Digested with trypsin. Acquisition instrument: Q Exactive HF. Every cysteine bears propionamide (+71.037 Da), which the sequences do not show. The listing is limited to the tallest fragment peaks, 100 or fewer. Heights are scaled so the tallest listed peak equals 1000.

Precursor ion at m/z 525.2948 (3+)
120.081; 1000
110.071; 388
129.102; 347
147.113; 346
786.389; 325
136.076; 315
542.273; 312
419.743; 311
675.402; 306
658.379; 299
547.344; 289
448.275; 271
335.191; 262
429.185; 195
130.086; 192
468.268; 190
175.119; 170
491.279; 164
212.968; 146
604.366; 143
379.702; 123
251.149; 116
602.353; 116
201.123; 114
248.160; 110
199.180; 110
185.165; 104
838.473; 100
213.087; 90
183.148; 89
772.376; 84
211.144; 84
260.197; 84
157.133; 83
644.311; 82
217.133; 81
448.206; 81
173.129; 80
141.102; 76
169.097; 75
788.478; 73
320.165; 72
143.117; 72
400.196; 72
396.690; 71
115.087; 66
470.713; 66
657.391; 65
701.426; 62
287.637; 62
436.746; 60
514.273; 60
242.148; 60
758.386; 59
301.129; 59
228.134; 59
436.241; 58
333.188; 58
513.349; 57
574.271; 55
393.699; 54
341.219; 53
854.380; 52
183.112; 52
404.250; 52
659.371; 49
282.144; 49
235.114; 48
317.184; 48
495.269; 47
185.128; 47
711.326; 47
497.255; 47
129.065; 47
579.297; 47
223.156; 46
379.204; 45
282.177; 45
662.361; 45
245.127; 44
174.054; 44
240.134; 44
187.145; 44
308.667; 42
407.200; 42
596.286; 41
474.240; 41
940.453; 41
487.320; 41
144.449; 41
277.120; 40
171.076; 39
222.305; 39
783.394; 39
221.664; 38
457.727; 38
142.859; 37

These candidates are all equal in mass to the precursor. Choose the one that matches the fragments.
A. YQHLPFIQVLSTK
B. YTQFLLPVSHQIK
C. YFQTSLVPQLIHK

It is A, YQHLPFIQVLSTK. Number of matched b and y ions: 13 for A, 2 for B and 1 for C.

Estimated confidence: near certain, 99%
Identified fragments: y1 at 147.11, y2 at 248.16, y3 at 335.19, y4 at 448.28, y5 at 547.34, y6 at 675.40, y7 at 788.48, b3 at 429.19, b4 at 542.27, b5^2 at 320.17, b6 at 786.39, b6^2 at 393.70, b8^2 at 514.27, y1-H2O at 129.10, y1-NH3 at 130.09, y3-H2O at 317.18, y6-H2O at 657.39, y6-NH3 at 658.38, int. LS-CO at 173.13, int. LS-H2O at 183.11, int. LP-CO at 183.15, int. LS at 201.12, int. LP at 211.14, int. PF-CO at 217.13, int. HL-CO at 223.16, int. QV at 228.13, int. IQ at 242.15, int. PF at 245.13, int. HL at 251.15, int. IQV at 341.22, int. HLPF at 495.27, immonium H at 110.07, immonium F at 120.08, immonium Y at 136.08
Looks chimeric with: YVHYFSGLLSGSIK/3 at m/z 524.28, with y2 at 260.20, b3 at 400.20, y4 at 404.25, y5 at 491.28, y6 at 604.37, b7 at 854.38